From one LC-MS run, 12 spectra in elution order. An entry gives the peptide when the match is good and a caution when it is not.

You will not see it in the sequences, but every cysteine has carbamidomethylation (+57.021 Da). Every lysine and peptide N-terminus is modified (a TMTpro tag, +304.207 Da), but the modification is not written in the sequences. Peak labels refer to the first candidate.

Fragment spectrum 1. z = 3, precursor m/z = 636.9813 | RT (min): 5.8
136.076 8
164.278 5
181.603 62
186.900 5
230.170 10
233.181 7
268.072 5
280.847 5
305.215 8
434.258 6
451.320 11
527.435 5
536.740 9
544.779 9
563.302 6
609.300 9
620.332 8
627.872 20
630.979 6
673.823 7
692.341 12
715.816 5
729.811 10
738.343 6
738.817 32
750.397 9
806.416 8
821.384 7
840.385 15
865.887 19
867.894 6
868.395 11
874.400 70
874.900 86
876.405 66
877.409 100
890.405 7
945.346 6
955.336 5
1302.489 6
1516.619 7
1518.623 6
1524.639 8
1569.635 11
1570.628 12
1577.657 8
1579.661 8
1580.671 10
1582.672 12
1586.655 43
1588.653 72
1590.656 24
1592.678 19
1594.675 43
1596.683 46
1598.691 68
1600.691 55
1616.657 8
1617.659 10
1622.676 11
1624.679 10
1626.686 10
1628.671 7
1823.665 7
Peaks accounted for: nothing assigned
Proposed peptide: unknown
Neutral mass: 1907.922 Da

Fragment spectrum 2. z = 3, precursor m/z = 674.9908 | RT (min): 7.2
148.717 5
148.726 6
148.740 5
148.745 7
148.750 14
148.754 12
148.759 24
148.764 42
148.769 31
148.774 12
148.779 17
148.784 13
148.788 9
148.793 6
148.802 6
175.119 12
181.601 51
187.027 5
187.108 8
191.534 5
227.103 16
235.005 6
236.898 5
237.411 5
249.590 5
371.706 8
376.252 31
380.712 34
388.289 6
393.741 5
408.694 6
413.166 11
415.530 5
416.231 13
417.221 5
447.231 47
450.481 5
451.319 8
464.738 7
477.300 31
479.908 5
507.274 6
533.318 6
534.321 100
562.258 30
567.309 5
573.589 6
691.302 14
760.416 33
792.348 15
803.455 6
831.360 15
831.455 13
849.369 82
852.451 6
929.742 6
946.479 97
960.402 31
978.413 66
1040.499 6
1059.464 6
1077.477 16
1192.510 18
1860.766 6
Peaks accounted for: 175.119 -> y1; 227.103 -> internal PE; 376.252 -> b1; 413.166 -> internal PEAD; 447.231 -> y4; 477.300 -> b2; 534.321 -> b3; 562.258 -> y5; 691.302 -> y6; 760.416 -> b5; 792.348 -> y7; 803.455 -> a6; 831.360 -> y8-H2O; 831.455 -> b6; 849.369 -> y8; 946.479 -> b7; 960.402 -> y9-H2O; 978.413 -> y9; 1059.464 -> y10-H2O; 1077.477 -> y10; 1192.510 -> y11
Proposed peptide: ATGPEADVEGTEDGSQR
Posterior probability: 0.99
Molecular formula: C75[13C]7H132N22[15N]2O35
Bond coverage: 13 of 16
Neutral mass: 2021.951 Da

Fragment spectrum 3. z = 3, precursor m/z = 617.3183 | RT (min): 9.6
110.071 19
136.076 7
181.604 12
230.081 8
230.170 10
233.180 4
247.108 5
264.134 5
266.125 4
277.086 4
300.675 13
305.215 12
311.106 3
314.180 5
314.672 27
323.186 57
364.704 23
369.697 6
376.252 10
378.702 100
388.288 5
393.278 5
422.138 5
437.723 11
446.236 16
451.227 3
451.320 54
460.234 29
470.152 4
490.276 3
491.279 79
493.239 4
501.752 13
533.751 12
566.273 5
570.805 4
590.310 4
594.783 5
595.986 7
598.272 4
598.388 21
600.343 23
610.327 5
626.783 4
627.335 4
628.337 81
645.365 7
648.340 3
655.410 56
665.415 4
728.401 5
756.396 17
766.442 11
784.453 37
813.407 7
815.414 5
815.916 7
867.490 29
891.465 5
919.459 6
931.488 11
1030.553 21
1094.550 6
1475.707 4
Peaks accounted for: 110.071 -> Imm-H; 136.076 -> Imm-Y; 266.125 -> internal HQ; 277.086 -> internal M[Oxidation]E; 305.215 -> cleaved tag; 311.106 -> internal YM[Oxidation]; 314.672 -> b3^2; 369.697 -> b4-H2O^2; 376.252 -> b1; 378.702 -> b4^2; 451.227 -> b5-H2O^2; 451.320 -> y1; 460.234 -> b5^2; 491.279 -> b2; 533.751 -> b6^2; 595.986 -> parent-CH4SO^3; 598.272 -> b7^2; 598.388 -> y2; 600.343 -> a3; 610.327 -> b3-H2O; 626.783 -> b8^2; 628.337 -> b3; 655.410 -> y3; 728.401 -> a4; 756.396 -> b4; 766.442 -> y4-H2O; 784.453 -> y4; 867.490 -> y5-CH4SO; 891.465 -> a5; 919.459 -> b5; 931.488 -> y5; 1030.553 -> y6-CH4SO; 1094.550 -> y6
Proposed peptide: ADHQYM[Oxidation]EGFK
Posterior probability: 0.99
Molecular formula: C70[13C]14H126N16[15N]4O24S
Bond coverage: 9 of 9
Neutral mass: 1848.933 Da

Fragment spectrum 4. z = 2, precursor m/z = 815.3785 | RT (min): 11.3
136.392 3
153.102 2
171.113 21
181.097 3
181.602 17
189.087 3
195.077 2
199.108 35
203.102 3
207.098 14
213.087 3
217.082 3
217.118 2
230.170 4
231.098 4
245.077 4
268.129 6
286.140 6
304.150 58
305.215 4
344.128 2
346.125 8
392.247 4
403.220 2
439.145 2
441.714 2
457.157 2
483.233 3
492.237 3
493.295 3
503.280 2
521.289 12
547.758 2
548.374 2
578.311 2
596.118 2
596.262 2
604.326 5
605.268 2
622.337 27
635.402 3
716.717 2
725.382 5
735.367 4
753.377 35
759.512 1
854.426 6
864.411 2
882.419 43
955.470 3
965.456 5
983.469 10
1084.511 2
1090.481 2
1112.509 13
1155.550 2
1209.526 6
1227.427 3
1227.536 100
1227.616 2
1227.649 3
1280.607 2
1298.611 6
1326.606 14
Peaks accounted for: 171.113 -> internal PT-CO; 181.097 -> internal PT-H2O; 189.087 -> y2-H2O; 199.108 -> internal PT; 203.102 -> internal ET-CO; 207.098 -> y2; 213.087 -> internal ET-H2O; 217.082 -> internal ED-CO; 231.098 -> internal ET; 245.077 -> internal ED; 286.140 -> y3-H2O; 304.150 -> y3; 305.215 -> cleaved tag; 346.125 -> internal TED; 392.247 -> b1; 403.220 -> y4; 493.295 -> a2; 503.280 -> b2-H2O; 521.289 -> b2; 604.326 -> b3-H2O; 622.337 -> b3; 725.382 -> a4; 735.367 -> b4-H2O; 753.377 -> b4; 854.426 -> a5; 864.411 -> b5-H2O; 882.419 -> b5; 955.470 -> a6; 965.456 -> b6-H2O; 983.469 -> b6; 1084.511 -> a7; 1112.509 -> b7; 1209.526 -> b8-H2O; 1227.536 -> b8; 1298.611 -> a9; 1326.606 -> b9
Proposed peptide: SETMETEDVPTS
Posterior probability: 0.99
Molecular formula: C60[13C]7H109N13[15N]2O29S
Bond coverage: 10 of 11
Neutral mass: 1628.742 Da

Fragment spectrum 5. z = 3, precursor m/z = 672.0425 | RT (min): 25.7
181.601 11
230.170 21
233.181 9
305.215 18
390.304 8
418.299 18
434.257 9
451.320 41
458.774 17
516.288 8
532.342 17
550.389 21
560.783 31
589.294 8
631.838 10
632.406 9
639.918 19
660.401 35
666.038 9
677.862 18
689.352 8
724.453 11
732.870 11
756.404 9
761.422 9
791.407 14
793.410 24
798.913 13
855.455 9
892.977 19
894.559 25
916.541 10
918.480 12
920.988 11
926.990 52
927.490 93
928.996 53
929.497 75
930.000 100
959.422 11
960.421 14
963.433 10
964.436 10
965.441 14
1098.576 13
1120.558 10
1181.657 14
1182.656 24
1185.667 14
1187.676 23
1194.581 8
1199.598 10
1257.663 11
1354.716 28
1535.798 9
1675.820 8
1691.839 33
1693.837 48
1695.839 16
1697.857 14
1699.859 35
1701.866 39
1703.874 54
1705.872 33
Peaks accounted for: 305.215 -> cleaved tag; 390.304 -> a1; 418.299 -> b1; 451.320 -> y1; 516.288 -> y7^2; 532.342 -> b2; 550.389 -> y2; 632.406 -> a3; 660.401 -> b3; 666.038 -> parent-H2O^3; 677.862 -> y10^2; 724.453 -> y4; 798.913 -> y12^2; 894.559 -> y6; 1120.558 -> b7; 1257.663 -> y9; 1354.716 -> y10
Proposed peptide: LNQPPEDGISSVK with a sodium ion in place of a proton (+21.982 Da); the site is not settled
Posterior probability: 0.90
Neutral mass: 2013.106 Da

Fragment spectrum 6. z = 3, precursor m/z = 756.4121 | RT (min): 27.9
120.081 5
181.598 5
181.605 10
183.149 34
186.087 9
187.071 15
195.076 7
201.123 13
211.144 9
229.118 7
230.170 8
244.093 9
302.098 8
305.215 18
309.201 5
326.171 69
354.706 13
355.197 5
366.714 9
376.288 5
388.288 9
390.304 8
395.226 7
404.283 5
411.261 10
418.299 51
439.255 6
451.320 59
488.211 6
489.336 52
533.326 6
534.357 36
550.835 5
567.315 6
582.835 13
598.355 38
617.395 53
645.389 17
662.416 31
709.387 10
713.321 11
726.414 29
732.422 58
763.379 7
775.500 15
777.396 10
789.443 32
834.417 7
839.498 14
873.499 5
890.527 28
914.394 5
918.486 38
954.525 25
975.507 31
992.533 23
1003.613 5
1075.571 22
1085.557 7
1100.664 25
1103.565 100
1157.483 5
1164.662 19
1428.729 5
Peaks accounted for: 183.149 -> internal PI-CO; 186.087 -> internal GQ; 187.071 -> internal GE; 201.123 -> internal ID-CO; 211.144 -> internal PI; 229.118 -> internal ID; 244.093 -> internal QD; 302.098 -> internal DGE; 305.215 -> cleaved tag; 326.171 -> internal PID; 355.197 -> y3-NH3^2; 390.304 -> a1; 418.299 -> b1; 439.255 -> internal PIDI; 451.320 -> y1; 489.336 -> b2; 534.357 -> y2-CH4SO; 550.835 -> y7-CH4SO^2; 567.315 -> internal PIDIQ; 582.835 -> y7^2; 598.355 -> y2; 617.395 -> b3; 662.416 -> y3-CH4SO; 709.387 -> y3-NH3; 726.414 -> y3; 732.422 -> b4; 775.500 -> y4-CH4SO; 789.443 -> b5; 839.498 -> y4; 890.527 -> y5-CH4SO; 918.486 -> b6; 954.525 -> y5; 975.507 -> b7; 1003.613 -> y6-CH4SO; 1075.571 -> a8; 1085.557 -> b8-H2O; 1100.664 -> y7-CH4SO; 1103.565 -> b8; 1164.662 -> y7; 1428.729 -> b11
Proposed peptide: LAQDGEGQPIDIQM[Oxidation]K
Posterior probability: 0.99
Molecular formula: C85[13C]14H165N21[15N]4O32S
Bond coverage: 13 of 14
Neutral mass: 2266.214 Da

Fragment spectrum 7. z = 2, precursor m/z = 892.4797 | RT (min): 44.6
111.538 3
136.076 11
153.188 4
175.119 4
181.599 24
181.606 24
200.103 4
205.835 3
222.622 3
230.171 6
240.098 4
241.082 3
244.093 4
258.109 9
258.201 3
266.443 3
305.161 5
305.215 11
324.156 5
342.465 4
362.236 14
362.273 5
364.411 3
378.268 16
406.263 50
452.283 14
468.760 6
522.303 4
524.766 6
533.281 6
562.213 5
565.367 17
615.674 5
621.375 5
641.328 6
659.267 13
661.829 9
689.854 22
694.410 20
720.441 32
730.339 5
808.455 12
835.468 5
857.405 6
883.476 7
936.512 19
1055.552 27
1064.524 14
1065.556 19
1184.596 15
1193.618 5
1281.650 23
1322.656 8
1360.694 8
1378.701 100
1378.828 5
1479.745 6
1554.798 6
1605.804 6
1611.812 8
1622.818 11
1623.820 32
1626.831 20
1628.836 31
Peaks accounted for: 136.076 -> Imm-Y; 175.119 -> y1; 305.161 -> y2-NH3; 305.215 -> cleaved tag; 324.156 -> internal PPE; 378.268 -> a1; 406.263 -> b1; 522.303 -> y4; 562.213 -> internal PEGYD; 621.375 -> y5; 641.328 -> y11^2; 659.267 -> internal PPEGYD; 689.854 -> y12^2; 720.441 -> y6; 835.468 -> y7; 883.476 -> parent-H2O^2; 1055.552 -> y9; 1064.524 -> b7; 1184.596 -> y10; 1281.650 -> y11; 1360.694 -> y12-H2O; 1378.701 -> y12
Proposed peptide: TPPEGYDVVTVFR
Posterior probability: 0.99
Molecular formula: C76[13C]7H127N17[15N]2O24
Bond coverage: 9 of 12
Neutral mass: 1782.945 Da

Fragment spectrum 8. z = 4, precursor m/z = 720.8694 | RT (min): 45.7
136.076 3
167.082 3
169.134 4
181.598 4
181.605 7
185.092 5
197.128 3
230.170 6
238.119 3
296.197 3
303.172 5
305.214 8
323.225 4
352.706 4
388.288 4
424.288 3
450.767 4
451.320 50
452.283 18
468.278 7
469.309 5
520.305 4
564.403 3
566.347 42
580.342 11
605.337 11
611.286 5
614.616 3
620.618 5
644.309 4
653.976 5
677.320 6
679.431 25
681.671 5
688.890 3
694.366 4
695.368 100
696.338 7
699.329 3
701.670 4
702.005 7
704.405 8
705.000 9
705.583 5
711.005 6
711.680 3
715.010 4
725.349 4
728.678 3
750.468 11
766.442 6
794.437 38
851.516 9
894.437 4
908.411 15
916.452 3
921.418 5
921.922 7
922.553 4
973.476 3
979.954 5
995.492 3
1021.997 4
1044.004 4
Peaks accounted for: 167.082 -> internal PS-H2O; 169.134 -> internal VP-CO; 185.092 -> internal PS; 197.128 -> internal VP; 305.214 -> cleaved tag; 424.288 -> a1; 451.320 -> y1; 452.283 -> b1; 566.347 -> y2; 580.342 -> b2; 679.431 -> y3; 695.368 -> b3; 750.468 -> y4; 766.442 -> a4; 794.437 -> b4; 851.516 -> y5; 916.452 -> y17^2; 922.553 -> y6; 995.492 -> y19^2
Proposed peptide: FQDVPSAGGESVAGGGTVATALDK plus a calcium ion in place of two protons (+37.947 Da), site not determined
Posterior probability: 0.90
Neutral mass: 2879.448 Da

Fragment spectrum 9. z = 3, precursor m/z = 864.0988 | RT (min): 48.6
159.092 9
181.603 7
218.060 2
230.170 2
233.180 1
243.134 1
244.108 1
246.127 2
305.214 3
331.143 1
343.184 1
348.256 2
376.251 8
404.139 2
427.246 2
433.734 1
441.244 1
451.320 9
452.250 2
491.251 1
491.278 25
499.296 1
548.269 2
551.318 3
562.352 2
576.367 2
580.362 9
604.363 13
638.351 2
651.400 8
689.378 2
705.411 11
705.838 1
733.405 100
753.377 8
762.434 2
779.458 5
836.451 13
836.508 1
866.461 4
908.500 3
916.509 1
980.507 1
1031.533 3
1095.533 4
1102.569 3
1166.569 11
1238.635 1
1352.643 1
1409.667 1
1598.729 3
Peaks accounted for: 159.092 -> Imm-W; 305.214 -> cleaved tag; 331.143 -> internal GCL; 404.139 -> internal WGC; 451.320 -> y1; 452.250 -> b1; 551.318 -> b2; 562.352 -> y2-H2O; 580.362 -> y2; 638.351 -> b3; 651.400 -> y3; 689.378 -> b4-CH4SO; 753.377 -> b4; 762.434 -> y4-NH3; 779.458 -> y4; 866.461 -> b5; 908.500 -> y5; 916.509 -> b6-CH4SO; 980.507 -> b6; 1031.533 -> b7-CH4SO; 1095.533 -> b7; 1102.569 -> b8-CH4SO; 1166.569 -> b8; 1238.635 -> y8; 1352.643 -> b9; 1409.667 -> b10
Proposed peptide: M[Oxidation]VSDINN[Deamidated]AWGCLEQAEK
Posterior probability: 0.85
Next best: M[Oxidation]VSDIN[Deamidated]NAWGCLEQAEK, 0.10
Molecular formula: C98[13C]14H178N24[15N]4O37S2
Bond coverage: 15 of 16
Neutral mass: 2589.275 Da

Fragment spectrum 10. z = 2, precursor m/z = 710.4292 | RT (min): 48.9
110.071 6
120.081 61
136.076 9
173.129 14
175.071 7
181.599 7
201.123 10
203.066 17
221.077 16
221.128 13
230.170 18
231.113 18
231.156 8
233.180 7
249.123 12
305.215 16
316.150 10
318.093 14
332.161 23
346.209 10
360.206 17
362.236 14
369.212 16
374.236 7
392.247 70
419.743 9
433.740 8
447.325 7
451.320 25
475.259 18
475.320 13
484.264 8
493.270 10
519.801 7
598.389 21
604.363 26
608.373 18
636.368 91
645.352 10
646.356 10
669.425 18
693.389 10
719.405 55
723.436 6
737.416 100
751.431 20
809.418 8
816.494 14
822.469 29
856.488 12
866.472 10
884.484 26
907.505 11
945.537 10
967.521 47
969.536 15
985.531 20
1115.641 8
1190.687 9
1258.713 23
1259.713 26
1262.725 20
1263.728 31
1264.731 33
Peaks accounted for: 120.081 -> Imm-F; 305.215 -> cleaved tag; 362.236 -> b1; 447.325 -> a2; 451.320 -> y1; 475.320 -> b2; 598.389 -> y2; 604.363 -> b3; 669.425 -> y3; 723.436 -> a4; 751.431 -> b4; 816.494 -> y4; 822.469 -> b5; 945.537 -> y5; 969.536 -> b6
Proposed peptide: GIEFAFK
Posterior probability: 0.99
Molecular formula: C56[13C]14H108N10[15N]4O16
Bond coverage: 6 of 6
Neutral mass: 1418.844 Da

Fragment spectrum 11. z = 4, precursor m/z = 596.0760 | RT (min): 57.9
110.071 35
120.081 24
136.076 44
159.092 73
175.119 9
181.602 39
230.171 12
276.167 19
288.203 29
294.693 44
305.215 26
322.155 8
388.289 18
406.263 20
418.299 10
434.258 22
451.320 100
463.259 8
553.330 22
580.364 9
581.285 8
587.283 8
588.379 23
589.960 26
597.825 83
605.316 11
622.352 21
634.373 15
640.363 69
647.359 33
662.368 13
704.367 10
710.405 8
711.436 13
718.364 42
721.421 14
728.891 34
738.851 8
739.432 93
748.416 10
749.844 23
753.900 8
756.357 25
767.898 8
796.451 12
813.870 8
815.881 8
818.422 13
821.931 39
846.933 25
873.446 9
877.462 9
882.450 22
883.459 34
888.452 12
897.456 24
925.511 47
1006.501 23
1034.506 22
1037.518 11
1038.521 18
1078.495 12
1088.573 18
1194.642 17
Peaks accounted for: 110.071 -> Imm-H; 120.081 -> Imm-F; 136.076 -> Imm-Y; 159.092 -> Imm-W; 294.693 -> y2^2; 305.215 -> cleaved tag; 406.263 -> b1; 451.320 -> y1; 553.330 -> b2; 588.379 -> y2; 597.825 -> y8^2; 622.352 -> b3-H2O; 640.363 -> b3; 647.359 -> y9^2; 711.436 -> a4; 721.421 -> b4-H2O; 728.891 -> y10^2; 739.432 -> b4; 821.931 -> y11^2; 925.511 -> b5; 1088.573 -> b6; 1194.642 -> y8
Proposed peptide: TFSVWYVPEVTGTHK with a sodium ion in place of a proton (+21.982 Da) (unlocalised)
Posterior probability: 0.90
Neutral mass: 2380.275 Da

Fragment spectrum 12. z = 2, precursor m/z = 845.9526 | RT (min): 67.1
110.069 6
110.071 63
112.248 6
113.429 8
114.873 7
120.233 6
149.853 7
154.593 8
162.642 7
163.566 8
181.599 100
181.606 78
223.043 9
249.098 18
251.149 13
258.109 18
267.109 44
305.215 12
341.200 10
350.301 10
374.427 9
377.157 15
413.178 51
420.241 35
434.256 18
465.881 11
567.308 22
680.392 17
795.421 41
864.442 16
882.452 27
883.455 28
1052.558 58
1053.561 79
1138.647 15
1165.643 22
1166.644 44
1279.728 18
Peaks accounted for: 110.071 -> Imm-H; 258.109 -> y2-H2O; 305.215 -> cleaved tag; 413.178 -> y3; 420.241 -> b1; 567.308 -> b2; 680.392 -> b3; 795.421 -> b4; 864.442 -> b5-H2O; 882.452 -> b5; 883.455 -> b5 M+1; 1052.558 -> b7; 1165.643 -> b8
Proposed peptide: DFIDSLGLLHEQ
Posterior probability: 0.99
Molecular formula: C70[13C]7H120N16[15N]2O24
Bond coverage: 8 of 11
Neutral mass: 1689.891 Da

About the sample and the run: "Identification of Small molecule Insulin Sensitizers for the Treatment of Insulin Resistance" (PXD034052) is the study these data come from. The material is from Mus musculus. The study develops a luminescence-based high-throughput assay for GLUT4 translocation and identifies a small-molecule insulin sensitizer that acts through Unc119 proteins, independently of PPAR. Proteomics samples were TMTpro 16-plex labelled, pooled and fractionated, so each run holds a mix of conditions. Sample conditions: multiplex: pooled TMTpro-16plex channels of mixed experimental conditions. Protease: trypsin. Run on Orbitrap Eclipse, fragmented with HCD.